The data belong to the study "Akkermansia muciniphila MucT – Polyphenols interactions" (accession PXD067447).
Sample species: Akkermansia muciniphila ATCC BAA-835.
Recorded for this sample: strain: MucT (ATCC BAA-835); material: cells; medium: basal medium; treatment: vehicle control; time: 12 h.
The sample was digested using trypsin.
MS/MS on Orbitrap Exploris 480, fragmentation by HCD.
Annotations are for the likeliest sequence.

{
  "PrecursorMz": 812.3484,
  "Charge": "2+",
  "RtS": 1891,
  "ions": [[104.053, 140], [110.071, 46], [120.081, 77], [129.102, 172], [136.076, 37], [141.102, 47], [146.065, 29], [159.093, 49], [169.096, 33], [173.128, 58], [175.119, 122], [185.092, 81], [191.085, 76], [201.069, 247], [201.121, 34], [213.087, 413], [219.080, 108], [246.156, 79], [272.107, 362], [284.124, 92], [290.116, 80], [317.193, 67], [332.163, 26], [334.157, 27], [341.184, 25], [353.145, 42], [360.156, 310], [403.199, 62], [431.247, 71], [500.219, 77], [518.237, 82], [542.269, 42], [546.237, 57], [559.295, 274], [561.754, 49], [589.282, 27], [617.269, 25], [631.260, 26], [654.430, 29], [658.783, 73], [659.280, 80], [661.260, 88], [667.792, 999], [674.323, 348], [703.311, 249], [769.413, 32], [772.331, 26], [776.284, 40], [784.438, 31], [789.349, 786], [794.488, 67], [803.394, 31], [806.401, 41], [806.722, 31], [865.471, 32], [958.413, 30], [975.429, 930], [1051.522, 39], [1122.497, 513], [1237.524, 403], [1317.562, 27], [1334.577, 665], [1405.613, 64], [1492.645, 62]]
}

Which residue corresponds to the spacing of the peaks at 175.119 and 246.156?
The peaks are 71.037 apart, matching alanine (A) with residue mass 71.037.

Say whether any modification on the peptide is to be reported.
No, none.

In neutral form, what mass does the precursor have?
Applying (m/z − 1.00728) × 2 yields 1622.682 Da.

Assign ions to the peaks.
175.12 y1 +R | 246.16 y2 +A | 317.19 y3 +A | 559.30 y5 +QN | 674.32 y6 +D | 789.35 y7 +D | 975.43 y8 +W | 1122.50 y9 +F | 561.75 y9²⁺ | 1237.52 y10 +D | 1334.58 y11 +P | 667.79 y11²⁺ | 1405.61 y12 +A | 703.31 y12²⁺ | 1492.65 y13 +S | 219.08 b2 +MS | 290.12 b3 +A | 542.27 y5-NH3 | 1317.56 y11-NH3 | 658.78 y11-H2O²⁺ | 659.28 y11-NH3²⁺ | 201.07 b2-H2O | 272.11 b3-H2O | 631.26 b6-H2O | 191.09 a2 | 141.10 AP-CO internal | 169.10 AP internal | 185.09 PD-CO internal | 213.09 PD internal | 284.12 APD internal | 334.16 FW internal | 360.16 PDF internal | 546.24 PDFW internal | 661.26 PDFWD internal | 776.28 PDFWDD internal | 104.05 immonium M | 120.08 immonium F | 159.09 immonium W

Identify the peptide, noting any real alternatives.
MSAPDFWDDQNAAR
Match confidence: 0.99